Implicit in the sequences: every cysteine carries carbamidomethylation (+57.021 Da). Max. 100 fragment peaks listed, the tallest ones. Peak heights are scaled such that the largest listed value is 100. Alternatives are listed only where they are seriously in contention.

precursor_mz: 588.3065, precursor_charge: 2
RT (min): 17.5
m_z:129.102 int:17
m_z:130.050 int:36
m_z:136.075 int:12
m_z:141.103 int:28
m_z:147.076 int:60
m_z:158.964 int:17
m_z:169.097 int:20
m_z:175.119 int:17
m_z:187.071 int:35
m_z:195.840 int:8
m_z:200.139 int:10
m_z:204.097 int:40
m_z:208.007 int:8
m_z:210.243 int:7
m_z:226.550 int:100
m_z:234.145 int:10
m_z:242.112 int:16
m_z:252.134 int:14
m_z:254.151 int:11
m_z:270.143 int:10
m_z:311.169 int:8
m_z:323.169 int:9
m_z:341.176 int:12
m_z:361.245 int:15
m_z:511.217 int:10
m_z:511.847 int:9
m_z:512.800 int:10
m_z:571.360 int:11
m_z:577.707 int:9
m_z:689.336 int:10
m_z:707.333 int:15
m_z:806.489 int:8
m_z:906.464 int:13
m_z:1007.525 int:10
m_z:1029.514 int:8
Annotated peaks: y1-NH3 (130.050), Imm-Y (136.075), a2 (141.103), y1 (147.076), b2 (169.097), y2-NH3 (187.071), internal AK (200.139), y2 (204.097), b3-H2O (252.134), b3 (270.143), b4-H2O (323.169), b4 (341.176), y5 (511.217), y7-H2O (689.336), y7 (707.333), y9 (906.464), y10 (1007.525)
Leading candidate: APTAKPVYGSGQ 0.99
Molecular formula: C52H82N14O17; Theoretical neutral mass: 1174.5982 Da; Matched intensity: 54%; Bonds covered: 7 of 11; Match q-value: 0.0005; Neutral mass: 1174.598 Da; Peptide ends: one end was not made by the enzyme; Residues whose order the peaks leave open: A1-P2, P6-V7, Y8-S10

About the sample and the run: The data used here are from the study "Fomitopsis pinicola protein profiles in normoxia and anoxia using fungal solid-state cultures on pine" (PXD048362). The sample was obtained from Fomitopsis pinicola. The proteins underwent trypsin digestion. Analysis was carried out on Orbitrap Exploris 480.